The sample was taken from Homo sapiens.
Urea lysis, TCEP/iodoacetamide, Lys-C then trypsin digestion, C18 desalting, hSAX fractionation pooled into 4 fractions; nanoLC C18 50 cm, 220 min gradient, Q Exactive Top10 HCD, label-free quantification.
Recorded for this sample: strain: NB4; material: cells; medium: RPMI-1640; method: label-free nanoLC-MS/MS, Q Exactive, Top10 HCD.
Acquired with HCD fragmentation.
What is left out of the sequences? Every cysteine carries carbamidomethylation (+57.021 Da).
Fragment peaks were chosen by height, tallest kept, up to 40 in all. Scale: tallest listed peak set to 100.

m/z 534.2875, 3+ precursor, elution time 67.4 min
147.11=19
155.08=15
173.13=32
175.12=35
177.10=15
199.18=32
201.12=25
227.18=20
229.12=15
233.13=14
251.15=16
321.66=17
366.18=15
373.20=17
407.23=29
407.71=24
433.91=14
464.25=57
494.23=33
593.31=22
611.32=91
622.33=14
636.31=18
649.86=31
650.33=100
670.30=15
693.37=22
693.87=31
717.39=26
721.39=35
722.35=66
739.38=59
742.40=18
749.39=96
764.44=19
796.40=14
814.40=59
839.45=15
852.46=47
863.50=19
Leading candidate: LHDQVGVIQFGPYK [secure]
Chemical formula: C75H113N19O20 | Calculated mass: 1599.8409 Da | Precursor mass error: -0.2 ppm | Observed mass: 1599.841 Da | Residues the ladder does not order: L1-H2, P12-Y13
Peak annotations: 650.33 -> b6 | 749.39 -> b7 | 611.32 -> y5 | 722.35 -> y6-NH3 | 739.38 -> y6 | 464.25 -> y4 | 852.46 -> y7 | 494.23 -> b4 | 407.23 -> y3 | 593.31 -> b5 | 147.11 -> y1 | 251.15 -> b2 | 155.08 -> GP internal | 366.18 -> b3 | 622.33 -> a6